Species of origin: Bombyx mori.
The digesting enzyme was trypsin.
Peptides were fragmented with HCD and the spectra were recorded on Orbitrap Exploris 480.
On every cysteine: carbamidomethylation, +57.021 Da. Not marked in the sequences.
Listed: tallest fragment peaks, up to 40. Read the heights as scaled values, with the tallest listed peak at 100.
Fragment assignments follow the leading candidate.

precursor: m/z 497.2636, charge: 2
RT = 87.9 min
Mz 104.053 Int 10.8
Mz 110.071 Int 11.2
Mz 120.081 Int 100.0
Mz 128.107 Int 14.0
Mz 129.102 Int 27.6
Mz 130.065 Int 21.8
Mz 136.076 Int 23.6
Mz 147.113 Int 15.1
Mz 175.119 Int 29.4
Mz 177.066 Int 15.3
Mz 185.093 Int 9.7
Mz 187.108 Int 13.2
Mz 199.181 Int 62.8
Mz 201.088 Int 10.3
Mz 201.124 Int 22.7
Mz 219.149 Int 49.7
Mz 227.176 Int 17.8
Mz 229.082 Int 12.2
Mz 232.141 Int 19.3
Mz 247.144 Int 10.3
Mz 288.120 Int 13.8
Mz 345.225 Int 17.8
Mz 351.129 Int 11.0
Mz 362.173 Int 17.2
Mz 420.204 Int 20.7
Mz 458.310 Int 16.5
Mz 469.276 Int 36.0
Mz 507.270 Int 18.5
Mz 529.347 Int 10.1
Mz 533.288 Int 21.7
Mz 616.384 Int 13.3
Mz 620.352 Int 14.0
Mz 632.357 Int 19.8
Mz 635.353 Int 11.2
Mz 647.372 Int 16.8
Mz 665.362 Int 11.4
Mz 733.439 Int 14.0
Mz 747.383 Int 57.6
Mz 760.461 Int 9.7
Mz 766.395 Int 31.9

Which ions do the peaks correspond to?
175.119	y1
232.141	y2
420.204	y4
533.288	y5
632.357	y6
747.383	y7
247.144	b2
362.173	b3
219.149	a2
104.053	imm(M)
120.081	imm(F)

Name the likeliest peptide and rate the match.
  FVDVLGMGR (0.99)

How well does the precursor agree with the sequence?
That is an error of +1.3 ppm, since the calculated m/z is 497.2629.

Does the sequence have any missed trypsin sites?
There are none.

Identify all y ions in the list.
y1, y2, y4, y5, y6 and y7.